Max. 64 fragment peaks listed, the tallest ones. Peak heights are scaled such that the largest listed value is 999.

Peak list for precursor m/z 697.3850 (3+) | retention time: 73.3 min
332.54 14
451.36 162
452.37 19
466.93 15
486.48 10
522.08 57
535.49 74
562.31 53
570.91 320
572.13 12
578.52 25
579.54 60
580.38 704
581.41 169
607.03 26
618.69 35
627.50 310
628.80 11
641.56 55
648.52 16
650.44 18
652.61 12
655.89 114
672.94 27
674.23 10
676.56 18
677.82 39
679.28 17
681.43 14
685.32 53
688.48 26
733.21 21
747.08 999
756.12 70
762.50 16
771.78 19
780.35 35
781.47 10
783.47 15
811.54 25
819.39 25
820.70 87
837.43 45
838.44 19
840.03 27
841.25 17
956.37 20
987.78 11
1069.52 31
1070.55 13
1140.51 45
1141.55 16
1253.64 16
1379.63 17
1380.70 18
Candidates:
1. [TMTpro]-LAS[Phospho]GGADLALGSIEK[TMTpro] (99%)
Mods: a TMTpro tag on the N-terminus, phosphorylation on S3 and a TMTpro tag on K15
Chemical formula: C76[13C]14H155N18[15N]4O31P
Calculated mass: 2089.1317 Da
Intensity explained: 85%
Protein: Perilipin-1 (Plin1, Q8CGN5)
Position in protein: 172-186
Species: Mus musculus
Termini: one end was not made by the enzyme
Order not fixed by the main ion series: L1-D7, S12-I13
Annotation:
ion	m/z
y1	451.36
y1 iso1	452.37
b9-H3PO4(2+)	522.08
b8(2+)	535.49
b9(2+)	570.91
b10-H3PO4(2+)	578.52
y2	580.38
y2 iso1	581.41
b11-H3PO4(2+)	607.03
b10(2+)	627.50
b11(2+)	655.89
a4	685.32
b13-H2O(2+)	747.08
b13(2+)	756.12
y4	780.35
y4 iso1	781.47
b14-H2O(2+)	811.54
y5-H2O	819.39
b14(2+)	820.70
y5	837.43
y5 iso1	838.44
b7	956.37
b8	1069.52
b8 iso1	1070.55
b9	1140.51
b9 iso1	1141.55
b10	1253.64

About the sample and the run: Sample: Mus musculus. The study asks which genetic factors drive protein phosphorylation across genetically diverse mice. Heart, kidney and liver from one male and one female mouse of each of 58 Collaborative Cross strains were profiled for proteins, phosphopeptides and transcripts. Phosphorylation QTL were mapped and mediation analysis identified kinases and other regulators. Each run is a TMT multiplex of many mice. Sample conditions: strain: Collaborative Cross strains (mixed in multiplex); material: kidney; treatment: fasted 6 hours; extract: Fe-NTA phosphopeptide enrichment; multiplexed samples: male and female mice of 58 Collaborative Cross strains plus pooled reference. Proteins were subjected to digestion with Lys-C. Precursor fragmentation: CID. Fragment tolerance: 0.5 m/z.